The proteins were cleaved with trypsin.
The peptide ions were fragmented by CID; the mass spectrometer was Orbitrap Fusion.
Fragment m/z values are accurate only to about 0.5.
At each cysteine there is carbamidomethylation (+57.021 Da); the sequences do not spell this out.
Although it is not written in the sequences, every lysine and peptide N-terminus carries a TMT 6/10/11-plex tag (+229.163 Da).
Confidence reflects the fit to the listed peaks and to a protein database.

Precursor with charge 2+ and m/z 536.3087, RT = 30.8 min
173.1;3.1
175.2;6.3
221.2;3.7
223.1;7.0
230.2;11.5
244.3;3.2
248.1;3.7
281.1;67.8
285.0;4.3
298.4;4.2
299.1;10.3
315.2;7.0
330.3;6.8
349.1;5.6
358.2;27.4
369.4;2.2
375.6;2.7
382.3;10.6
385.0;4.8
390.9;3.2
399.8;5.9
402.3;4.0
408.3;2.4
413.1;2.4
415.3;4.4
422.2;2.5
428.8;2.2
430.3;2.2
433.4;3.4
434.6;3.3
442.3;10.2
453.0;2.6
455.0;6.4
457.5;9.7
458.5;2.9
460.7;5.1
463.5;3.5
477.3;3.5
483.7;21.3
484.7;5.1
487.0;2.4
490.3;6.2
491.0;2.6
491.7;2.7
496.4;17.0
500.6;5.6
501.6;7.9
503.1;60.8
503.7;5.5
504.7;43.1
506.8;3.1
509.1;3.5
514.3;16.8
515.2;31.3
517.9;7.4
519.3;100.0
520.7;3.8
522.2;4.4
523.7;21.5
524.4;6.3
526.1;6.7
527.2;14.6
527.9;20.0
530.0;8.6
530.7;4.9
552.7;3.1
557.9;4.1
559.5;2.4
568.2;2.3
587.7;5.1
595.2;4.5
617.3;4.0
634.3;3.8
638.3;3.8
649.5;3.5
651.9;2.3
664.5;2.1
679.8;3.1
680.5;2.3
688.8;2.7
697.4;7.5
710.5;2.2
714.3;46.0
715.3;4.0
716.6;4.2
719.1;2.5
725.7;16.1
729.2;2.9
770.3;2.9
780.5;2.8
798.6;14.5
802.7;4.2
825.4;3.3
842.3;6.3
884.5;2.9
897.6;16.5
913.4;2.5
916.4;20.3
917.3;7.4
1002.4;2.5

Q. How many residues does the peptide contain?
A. 7 residues in total.

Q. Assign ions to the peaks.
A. 175.2 y1, 503.1 y4, 617.3 y5, 714.3 y6, 358.2 b1, 798.6 b5, 897.6 b6, 330.3 a1, 527.2 precursor-H2O^2+, 715.3 y6 isotope

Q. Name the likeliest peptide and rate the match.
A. QPNQTVR
Confidence in the match: very strong

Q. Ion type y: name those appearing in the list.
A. y1, y4, y5 and y6.

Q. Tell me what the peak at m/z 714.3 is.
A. m/z 714.3 is due to y6, that is, the last 6 residues (PNQTVR), charge 1+.